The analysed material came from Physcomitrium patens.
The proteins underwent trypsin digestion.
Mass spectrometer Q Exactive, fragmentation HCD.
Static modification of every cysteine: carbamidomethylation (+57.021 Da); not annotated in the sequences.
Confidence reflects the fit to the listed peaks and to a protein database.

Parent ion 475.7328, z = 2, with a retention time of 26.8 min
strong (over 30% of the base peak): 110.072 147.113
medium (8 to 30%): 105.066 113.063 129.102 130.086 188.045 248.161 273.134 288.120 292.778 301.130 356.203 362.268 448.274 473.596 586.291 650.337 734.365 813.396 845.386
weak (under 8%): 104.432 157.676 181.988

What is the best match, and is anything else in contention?
HYSDLSTK
ID confidence: secure, 99%

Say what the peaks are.
imm H at 110.072 | y1-H2O at 129.102 | y1-NH3 at 130.086 | y1 at 147.113 | y2 at 248.161 | a2 at 273.134 | b2 at 301.130 | y4 at 448.274 | y6 at 650.337 | y7 at 813.396

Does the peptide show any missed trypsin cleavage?
No, none.

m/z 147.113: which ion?
mz=147.113; ion=y1; description=the last residue (K), charge 1+